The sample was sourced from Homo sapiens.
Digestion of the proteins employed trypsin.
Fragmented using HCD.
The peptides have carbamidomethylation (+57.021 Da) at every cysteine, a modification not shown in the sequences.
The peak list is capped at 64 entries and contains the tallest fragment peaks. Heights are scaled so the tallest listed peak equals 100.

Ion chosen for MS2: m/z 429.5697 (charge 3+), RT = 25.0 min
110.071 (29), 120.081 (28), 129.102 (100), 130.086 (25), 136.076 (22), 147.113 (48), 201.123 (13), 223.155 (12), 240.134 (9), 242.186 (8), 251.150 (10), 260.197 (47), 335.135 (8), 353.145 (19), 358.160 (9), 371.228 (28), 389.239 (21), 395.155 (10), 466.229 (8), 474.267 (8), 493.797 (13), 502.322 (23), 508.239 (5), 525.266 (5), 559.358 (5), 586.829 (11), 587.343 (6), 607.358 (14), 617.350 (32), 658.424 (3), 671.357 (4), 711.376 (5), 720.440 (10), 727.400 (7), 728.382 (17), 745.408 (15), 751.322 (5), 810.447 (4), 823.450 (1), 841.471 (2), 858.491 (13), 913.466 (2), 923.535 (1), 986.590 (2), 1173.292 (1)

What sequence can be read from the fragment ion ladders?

Precursor record: m/z 429.5697 | charge 3+ | neutral mass 1285.687 Da.

y ladder, starting at 19.018 for water plus a proton, read from the C-terminus:
y1 147.113: +128.095 = K
y2 260.197: +113.084 = L/I
y3 389.239: +129.042 = E
y4 502.322: +113.083 = L/I
y5 617.350: +115.028 = D
y6 745.408: +128.058 = Q
y7 858.491: +113.083 = L/I
y8 986.590: +128.099 = K
MH+ minus the last y ion: 300.10 = a gap, perhaps H + Y, or N + W

Combined: (300.10 Da)KLQDLELK. These steps give only the mass of each gap. Each L may be isoleucine.

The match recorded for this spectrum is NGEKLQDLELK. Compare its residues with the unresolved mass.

300.10: NGE, 300.107 by calculation
Calculated mass 1285.688 Da; observed 1285.687 Da.

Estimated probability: 99%
Explained peaks:
mz,ion
129.102,y1-H2O
130.086,y1-NH3
147.113,y1
242.186,y2-H2O
260.197,y2
358.160,int DLE
371.228,y3-H2O
389.239,y3
493.797,y8++
502.322,y4
525.266,b5-NH3
586.829,y10++
617.350,y5
727.400,y6-H2O
728.382,y6-NH3
745.408,y6
841.471,y7-NH3
858.491,y7
986.590,y8